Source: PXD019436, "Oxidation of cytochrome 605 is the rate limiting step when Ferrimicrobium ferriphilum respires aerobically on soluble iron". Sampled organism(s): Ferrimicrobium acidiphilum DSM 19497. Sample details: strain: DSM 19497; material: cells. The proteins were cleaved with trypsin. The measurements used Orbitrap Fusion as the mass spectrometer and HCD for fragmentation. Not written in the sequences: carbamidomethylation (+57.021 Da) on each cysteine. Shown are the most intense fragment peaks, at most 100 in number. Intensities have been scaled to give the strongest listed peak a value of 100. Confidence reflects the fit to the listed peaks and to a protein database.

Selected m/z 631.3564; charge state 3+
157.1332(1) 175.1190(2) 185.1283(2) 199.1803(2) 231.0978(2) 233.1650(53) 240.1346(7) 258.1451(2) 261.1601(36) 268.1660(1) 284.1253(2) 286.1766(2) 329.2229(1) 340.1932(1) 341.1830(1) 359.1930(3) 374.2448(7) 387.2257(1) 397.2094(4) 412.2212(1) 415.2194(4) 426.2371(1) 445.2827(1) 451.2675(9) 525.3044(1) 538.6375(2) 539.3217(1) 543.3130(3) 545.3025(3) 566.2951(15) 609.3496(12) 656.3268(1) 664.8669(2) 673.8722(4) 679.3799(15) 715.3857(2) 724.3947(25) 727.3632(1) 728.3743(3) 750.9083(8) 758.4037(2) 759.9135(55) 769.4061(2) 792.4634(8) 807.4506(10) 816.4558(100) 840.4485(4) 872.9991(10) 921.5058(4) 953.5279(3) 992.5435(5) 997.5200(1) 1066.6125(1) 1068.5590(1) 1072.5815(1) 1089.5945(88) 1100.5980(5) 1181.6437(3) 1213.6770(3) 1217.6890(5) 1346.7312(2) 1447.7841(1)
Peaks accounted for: 175.1190 (y_1); 451.2675 (y_3); 566.2951 (y_4); 679.3799 (y_5); 340.1932 (y_5(2+)); 792.4634 (y_6); 921.5058 (y_7); 992.5435 (y_8); 1089.5945 (y_9); 545.3025 (y_9(2+)); 1217.6890 (y_10); 609.3496 (y_10(2+)); 1346.7312 (y_11); 673.8722 (y_11(2+)); 1447.7841 (y_12); 724.3947 (y_12(2+)); 759.9135 (y_13(2+)); 816.4558 (y_14(2+)); 872.9991 (y_15(2+)); 261.1601 (b_2); 374.2448 (b_3); 445.2827 (b_4); 1100.5980 (b_10); 1213.6770 (b_11); 664.8669 (y_11-H2O(2+)); 715.3857 (y_12-H2O(2+)); 750.9083 (y_13-H2O(2+)); 807.4506 (y_14-H2O(2+)); 233.1650 (a_2); 157.1332 (internal LA-CO); 185.1283 (internal LA); 231.0978 (internal TE); 240.1346 (internal EK-H2O); 258.1451 (internal EK); 268.1660 (internal LAT-H2O); 286.1766 (internal LAT); 341.1830 (internal TEK-H2O); 359.1930 (internal TEK); 415.2194 (internal LATE); 426.2371 (internal EKPA)
Call: FLLATEKPAELLDYLR
P(correct): 0.99
Formula: C89H142N20O25; Monoisotopic mass: 1891.0455 Da; Precursor mass error: +1.0 ppm; Intensity explained: 92%; Bonds covered: 14 of 15; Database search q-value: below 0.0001; From protein: Phosphoribosylformylglycinamidine synthase subunit PurL (purL, A0A0D8FVE9); Precursor neutral mass: 1891.047 Da; Order not shown by the fragments: Y14-L15